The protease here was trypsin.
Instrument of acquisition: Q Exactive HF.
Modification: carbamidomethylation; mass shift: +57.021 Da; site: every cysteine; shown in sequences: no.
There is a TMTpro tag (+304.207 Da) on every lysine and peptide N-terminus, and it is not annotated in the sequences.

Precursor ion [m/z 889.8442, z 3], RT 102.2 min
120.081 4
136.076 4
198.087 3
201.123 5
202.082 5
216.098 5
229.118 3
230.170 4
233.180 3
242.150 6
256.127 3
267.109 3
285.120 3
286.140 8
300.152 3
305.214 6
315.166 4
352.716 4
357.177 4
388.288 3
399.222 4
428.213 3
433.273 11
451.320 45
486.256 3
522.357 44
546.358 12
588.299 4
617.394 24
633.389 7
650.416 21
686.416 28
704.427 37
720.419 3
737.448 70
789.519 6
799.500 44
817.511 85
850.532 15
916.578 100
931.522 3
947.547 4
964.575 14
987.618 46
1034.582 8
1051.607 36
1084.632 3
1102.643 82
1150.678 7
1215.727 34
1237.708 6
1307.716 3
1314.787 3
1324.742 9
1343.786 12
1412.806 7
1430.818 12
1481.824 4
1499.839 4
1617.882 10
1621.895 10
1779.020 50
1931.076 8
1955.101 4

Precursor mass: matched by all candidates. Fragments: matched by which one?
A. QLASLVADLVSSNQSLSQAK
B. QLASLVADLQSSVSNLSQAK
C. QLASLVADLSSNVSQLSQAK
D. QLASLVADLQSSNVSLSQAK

The answer is B. Tally of matched b and y ions: 16 for A, 22 for B, 15 for C and 20 for D.

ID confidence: 0.99
Fragment ions:
198.087  internal QS-H2O
201.123  internal SL
202.082  internal SN
216.098  internal QS
229.118  internal DL
242.150  internal LQ
286.140  internal VAD
305.214  intact tag
315.166  internal SNL
357.177  internal DLQ
399.222  internal LVAD
428.213  internal ADLQ
433.273  b1
451.320  y1
522.357  y2
546.358  b2
617.394  b3
633.389  y3-NH3
650.416  y3
686.416  b4-H2O
704.427  b4
720.419  y4-NH3
737.448  y4
789.519  a5
799.500  b5-H2O
817.511  b5
850.532  y5
916.578  b6
947.547  y6-NH3
964.575  y6
987.618  b7
1034.582  y7-NH3
1051.607  y7
1084.632  b8-H2O
1102.643  b8
1150.678  y8
1215.727  b9
1237.708  y9
1307.716  y10-NH3
1324.742  y10
1343.786  b10
1412.806  b11-H2O
1430.818  b11
1499.839  b12-H2O
1931.076  b16